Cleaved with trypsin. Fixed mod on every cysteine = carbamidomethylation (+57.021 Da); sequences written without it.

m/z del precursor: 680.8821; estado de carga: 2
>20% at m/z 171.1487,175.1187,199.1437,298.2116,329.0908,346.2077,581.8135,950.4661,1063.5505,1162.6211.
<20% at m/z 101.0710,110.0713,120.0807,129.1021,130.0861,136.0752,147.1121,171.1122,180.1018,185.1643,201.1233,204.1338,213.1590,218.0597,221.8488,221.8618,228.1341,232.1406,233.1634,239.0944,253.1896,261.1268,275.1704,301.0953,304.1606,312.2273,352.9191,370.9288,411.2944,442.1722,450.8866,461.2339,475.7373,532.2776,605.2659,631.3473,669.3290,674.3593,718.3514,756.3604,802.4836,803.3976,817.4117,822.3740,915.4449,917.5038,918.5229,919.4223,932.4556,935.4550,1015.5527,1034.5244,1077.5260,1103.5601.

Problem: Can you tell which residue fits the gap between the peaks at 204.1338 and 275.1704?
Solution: A difference of 71.0366 is observed; it matches alanine (A), residue mass 71.0371.

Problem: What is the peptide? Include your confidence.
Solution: VVVIFEGRDAAGK
Assignment confidence: firm

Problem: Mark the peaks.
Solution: 147.1121 (y1) | 204.1338 (y2) | 275.1704 (y3) | 346.2077 (y4) | 461.2339 (y5) | 674.3593 (y7) | 803.3976 (y8) | 950.4661 (y9) | 475.7373 (y9++) | 1063.5505 (y10) | 532.2776 (y10++) | 1162.6211 (y11) | 581.8135 (y11++) | 631.3473 (y12++) | 199.1437 (b2) | 298.2116 (b3) | 411.2944 (b4) | 1015.5527 (b9) | 129.1021 (y1-H2O) | 130.0861 (y1-NH3) | 932.4556 (y9-H2O) | 171.1487 (a2) | 185.1643 (int(VI-CO)) | 213.1590 (int(VI)) | 312.2273 (int(VVI)) | 120.0807 (imm. F)

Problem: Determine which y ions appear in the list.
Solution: y1, y2, y3, y4, y5, y7, y8, y9, y10, y11 and y12.

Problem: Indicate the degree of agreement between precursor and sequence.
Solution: Theory gives m/z 680.8828; the error is then -1.0 ppm.

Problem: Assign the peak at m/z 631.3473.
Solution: At m/z 631.3473: y12++, corresponding to the last 12 residues (VVIFEGRDAAGK), charge 2+.